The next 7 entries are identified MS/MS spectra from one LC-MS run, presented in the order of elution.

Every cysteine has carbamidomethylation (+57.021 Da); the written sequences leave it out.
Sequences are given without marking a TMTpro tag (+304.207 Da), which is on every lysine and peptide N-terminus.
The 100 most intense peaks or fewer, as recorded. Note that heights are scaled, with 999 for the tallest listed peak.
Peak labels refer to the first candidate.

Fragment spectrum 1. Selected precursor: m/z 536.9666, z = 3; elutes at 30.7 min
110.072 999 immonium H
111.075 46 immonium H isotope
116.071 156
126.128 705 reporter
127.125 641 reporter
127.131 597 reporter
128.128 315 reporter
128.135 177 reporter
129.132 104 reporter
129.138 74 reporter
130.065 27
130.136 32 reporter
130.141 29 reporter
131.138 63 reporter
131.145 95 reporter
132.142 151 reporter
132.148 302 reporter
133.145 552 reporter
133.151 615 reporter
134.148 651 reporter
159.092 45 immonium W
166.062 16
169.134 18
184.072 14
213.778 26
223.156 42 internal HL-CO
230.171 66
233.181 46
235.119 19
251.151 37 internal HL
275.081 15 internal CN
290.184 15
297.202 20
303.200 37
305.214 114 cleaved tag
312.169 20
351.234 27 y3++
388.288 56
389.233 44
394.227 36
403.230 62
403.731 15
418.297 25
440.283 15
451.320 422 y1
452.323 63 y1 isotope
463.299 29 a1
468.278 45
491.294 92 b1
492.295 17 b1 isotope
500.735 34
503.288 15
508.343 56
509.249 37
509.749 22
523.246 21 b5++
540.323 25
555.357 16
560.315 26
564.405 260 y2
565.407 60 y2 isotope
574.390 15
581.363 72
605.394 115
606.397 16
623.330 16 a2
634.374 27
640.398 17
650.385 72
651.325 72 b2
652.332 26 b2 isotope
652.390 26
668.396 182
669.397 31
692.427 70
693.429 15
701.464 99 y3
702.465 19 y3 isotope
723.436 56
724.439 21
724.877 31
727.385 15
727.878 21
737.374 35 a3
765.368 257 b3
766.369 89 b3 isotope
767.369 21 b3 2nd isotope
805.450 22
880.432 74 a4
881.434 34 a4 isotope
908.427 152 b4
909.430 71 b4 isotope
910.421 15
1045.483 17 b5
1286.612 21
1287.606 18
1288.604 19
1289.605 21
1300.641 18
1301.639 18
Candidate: WCNE[Methyl]HLK
How sure: 90%
Modifications: methylation on E4
Precursor mass error: +2.5 ppm
Share of listed intensity explained: 81%
Bond coverage: 6 of 6

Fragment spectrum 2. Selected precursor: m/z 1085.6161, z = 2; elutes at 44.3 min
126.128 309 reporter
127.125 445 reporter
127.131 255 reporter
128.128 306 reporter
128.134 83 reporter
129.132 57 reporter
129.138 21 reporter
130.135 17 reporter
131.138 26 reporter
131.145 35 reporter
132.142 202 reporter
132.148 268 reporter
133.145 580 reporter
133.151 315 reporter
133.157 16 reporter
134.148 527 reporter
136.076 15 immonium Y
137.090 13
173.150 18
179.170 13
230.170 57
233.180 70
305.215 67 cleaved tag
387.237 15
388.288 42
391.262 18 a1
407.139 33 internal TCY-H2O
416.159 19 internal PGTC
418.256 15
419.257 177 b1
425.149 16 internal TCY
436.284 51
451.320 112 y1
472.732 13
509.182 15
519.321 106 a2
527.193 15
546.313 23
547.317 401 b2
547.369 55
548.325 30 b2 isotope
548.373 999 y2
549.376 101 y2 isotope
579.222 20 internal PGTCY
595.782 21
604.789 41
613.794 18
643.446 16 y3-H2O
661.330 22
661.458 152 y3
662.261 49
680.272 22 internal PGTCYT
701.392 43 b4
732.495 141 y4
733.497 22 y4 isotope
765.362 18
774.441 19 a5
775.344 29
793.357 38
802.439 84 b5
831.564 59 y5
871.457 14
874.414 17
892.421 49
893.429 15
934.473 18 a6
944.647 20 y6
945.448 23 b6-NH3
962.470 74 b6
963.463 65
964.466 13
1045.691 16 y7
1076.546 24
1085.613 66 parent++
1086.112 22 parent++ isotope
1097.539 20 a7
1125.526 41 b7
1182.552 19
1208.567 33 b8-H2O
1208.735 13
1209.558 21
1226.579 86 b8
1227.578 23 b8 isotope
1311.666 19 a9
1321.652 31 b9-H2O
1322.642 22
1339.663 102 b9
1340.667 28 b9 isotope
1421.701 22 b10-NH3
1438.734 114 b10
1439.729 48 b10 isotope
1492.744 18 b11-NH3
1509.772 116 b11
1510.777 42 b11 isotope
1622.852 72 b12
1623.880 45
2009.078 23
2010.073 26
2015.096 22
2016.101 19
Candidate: NQPGTCYTLVALPK
How sure: 99%
Modifications: only the fixed ones
Precursor mass error: +2.9 ppm
Share of listed intensity explained: 87%
Bond coverage: 12 of 13
Termini: one end was not made by the enzyme

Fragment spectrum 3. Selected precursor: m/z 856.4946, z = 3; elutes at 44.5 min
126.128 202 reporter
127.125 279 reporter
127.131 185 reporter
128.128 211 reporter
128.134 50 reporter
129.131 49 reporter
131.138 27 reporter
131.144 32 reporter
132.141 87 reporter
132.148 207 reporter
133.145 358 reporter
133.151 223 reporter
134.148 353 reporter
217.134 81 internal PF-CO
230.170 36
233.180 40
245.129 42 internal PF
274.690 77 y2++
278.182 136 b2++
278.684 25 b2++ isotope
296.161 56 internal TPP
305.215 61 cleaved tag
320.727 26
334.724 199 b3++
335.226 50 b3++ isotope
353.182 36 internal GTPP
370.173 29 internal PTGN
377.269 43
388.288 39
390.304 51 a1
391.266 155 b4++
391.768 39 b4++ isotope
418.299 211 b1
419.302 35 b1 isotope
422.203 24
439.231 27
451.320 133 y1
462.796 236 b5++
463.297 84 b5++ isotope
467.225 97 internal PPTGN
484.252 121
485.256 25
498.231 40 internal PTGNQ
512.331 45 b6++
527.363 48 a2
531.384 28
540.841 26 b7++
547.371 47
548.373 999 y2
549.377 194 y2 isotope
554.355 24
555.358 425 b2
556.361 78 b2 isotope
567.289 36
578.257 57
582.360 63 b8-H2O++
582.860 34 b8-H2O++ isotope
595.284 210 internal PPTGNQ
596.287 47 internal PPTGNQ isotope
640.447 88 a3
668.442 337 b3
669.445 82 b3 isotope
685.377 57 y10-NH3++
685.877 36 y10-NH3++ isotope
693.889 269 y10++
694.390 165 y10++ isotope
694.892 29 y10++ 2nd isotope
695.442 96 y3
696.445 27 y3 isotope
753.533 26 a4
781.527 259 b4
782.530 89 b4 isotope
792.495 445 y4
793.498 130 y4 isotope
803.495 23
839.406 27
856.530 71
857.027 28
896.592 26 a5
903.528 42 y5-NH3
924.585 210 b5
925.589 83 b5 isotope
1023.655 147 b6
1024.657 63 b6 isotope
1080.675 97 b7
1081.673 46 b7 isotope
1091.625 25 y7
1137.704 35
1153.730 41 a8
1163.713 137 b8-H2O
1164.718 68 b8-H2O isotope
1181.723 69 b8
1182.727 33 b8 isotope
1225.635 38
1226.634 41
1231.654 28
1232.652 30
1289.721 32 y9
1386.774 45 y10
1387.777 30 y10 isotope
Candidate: LHIIE[Methyl]VGTPPTGNQPFPK
How sure: 90%
Modifications: methylation on E5
Precursor mass error: -5.8 ppm
Share of listed intensity explained: 92%
Bond coverage: 14 of 17

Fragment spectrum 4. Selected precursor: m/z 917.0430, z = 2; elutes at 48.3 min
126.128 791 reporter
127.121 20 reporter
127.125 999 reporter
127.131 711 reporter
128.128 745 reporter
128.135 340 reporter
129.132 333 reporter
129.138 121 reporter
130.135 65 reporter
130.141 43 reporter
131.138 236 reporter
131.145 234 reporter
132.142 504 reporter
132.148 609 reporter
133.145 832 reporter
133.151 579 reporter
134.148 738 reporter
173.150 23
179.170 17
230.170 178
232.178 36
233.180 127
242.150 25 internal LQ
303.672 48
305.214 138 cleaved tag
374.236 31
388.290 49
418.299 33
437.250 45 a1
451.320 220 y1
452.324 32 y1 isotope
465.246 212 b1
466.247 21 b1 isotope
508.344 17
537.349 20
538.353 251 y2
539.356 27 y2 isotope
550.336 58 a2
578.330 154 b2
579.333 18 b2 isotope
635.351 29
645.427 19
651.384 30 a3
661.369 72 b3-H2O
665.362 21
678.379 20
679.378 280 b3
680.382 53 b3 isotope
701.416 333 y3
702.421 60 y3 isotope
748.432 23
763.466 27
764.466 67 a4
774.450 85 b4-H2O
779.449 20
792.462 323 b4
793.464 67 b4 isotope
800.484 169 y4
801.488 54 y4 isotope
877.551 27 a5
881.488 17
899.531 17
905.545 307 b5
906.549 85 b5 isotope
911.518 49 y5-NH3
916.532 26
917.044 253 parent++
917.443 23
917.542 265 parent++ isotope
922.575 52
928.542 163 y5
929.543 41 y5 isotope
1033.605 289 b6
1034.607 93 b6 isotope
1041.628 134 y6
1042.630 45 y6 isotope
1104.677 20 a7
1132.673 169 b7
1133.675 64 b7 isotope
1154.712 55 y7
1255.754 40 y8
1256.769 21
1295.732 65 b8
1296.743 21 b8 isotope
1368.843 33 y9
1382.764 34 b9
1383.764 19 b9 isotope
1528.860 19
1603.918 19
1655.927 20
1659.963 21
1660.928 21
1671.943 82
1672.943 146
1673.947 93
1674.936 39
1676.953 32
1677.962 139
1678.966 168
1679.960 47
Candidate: CLTLLQVYSK
How sure: 99%
Modifications: only the fixed ones
Precursor mass error: -0.7 ppm
Share of listed intensity explained: 88%
Bond coverage: 9 of 9
Termini: one end was not made by the enzyme

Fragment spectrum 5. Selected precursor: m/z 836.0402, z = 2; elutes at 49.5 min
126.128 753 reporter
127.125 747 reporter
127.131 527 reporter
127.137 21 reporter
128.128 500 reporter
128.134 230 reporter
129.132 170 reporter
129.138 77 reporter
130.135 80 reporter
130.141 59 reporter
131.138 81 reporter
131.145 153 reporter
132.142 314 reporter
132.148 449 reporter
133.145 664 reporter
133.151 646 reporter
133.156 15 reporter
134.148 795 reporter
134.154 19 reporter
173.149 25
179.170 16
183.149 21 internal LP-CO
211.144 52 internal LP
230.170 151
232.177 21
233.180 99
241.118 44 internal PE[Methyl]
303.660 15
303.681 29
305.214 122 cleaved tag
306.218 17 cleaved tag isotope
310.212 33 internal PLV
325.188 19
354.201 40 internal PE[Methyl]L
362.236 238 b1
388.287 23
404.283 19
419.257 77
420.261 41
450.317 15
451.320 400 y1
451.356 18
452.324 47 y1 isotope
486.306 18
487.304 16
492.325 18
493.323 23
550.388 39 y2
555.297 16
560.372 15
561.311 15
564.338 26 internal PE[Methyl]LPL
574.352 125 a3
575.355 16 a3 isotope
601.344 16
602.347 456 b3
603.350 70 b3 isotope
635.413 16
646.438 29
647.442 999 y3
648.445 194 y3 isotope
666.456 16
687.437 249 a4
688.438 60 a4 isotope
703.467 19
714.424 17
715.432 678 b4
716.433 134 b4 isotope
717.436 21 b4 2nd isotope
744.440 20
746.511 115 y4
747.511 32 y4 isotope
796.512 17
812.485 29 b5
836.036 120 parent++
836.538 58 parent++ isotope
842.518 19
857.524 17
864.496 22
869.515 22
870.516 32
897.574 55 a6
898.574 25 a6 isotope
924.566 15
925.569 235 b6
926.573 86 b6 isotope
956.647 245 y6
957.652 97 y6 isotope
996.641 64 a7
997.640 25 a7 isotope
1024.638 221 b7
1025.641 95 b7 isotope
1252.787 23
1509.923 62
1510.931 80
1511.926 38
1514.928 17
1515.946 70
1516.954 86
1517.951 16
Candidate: GPE[Methyl]LPLVPVK
How sure: 90%
Modifications: methylation on E3
Precursor mass error: +1.8 ppm
Share of listed intensity explained: 90%
Bond coverage: 8 of 9

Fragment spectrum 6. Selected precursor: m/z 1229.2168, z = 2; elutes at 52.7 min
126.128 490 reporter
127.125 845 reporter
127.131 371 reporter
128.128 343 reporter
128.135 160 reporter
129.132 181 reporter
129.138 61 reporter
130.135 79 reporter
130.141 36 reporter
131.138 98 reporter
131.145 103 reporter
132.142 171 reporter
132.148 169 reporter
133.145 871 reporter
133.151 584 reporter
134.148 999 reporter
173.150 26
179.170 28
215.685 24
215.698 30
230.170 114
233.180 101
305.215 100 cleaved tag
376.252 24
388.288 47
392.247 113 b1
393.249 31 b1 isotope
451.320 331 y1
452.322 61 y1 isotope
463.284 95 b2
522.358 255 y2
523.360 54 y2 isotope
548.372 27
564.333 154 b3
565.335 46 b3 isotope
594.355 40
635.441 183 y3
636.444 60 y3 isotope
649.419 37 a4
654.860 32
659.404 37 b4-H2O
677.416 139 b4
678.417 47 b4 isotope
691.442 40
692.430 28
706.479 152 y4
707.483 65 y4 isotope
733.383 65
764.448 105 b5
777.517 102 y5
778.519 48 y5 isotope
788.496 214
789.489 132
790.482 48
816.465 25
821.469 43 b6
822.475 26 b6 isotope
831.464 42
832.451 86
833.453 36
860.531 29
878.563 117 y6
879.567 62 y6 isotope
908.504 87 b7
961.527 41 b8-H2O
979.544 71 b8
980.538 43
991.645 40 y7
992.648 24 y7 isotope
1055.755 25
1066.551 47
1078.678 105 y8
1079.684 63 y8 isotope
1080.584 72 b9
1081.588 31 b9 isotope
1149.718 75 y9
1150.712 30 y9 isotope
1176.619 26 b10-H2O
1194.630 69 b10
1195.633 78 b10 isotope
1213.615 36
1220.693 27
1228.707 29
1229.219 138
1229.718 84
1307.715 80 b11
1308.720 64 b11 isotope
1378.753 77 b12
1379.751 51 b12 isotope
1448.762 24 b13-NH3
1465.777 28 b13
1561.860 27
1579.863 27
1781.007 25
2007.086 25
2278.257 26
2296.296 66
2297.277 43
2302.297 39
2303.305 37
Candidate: SATLSGSATNLASLTAALAK at M+1
How sure: 99%
Modifications: only the fixed ones
Share of listed intensity explained: 82%
Bond coverage: 19 of 19

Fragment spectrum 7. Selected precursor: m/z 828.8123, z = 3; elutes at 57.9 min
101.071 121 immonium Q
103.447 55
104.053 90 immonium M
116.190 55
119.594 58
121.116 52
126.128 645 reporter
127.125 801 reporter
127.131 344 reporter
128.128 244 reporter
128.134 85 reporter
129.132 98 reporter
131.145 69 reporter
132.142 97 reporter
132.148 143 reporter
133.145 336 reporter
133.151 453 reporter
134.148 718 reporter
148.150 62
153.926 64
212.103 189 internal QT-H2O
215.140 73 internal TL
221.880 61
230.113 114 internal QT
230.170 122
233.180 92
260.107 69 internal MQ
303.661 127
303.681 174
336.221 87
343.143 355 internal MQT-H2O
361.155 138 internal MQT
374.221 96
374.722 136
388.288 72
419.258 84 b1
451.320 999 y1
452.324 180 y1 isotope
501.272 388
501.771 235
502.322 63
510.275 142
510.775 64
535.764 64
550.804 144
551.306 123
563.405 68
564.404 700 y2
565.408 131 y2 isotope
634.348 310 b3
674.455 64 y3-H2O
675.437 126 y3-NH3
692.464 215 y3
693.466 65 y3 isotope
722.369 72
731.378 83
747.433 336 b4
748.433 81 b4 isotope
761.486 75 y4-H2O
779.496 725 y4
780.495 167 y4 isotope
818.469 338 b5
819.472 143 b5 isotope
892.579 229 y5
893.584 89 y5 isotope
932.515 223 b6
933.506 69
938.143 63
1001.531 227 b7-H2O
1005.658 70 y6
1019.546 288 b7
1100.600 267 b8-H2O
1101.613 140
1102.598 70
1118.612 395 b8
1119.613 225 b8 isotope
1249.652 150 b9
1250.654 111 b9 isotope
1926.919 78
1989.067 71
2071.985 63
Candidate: NSQLANSVMQTLLSQLK at M+1
How sure: 99%
Modifications: only the fixed ones
Share of listed intensity explained: 79%
Bond coverage: 14 of 16

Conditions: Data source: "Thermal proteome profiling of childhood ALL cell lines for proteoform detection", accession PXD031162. This one is from Homo sapiens. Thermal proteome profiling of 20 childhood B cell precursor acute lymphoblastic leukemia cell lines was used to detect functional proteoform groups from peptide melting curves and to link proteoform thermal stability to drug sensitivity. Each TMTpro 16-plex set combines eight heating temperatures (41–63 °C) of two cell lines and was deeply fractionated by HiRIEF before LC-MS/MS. Sample details: material: cells; health: childhood B cell precursor acute lymphoblastic leukemia; extract: soluble protein after heat treatment; fraction: 56. Proteolytic enzyme: trypsin. Recorded with HCD fragmentation (instrument: Q Exactive HF).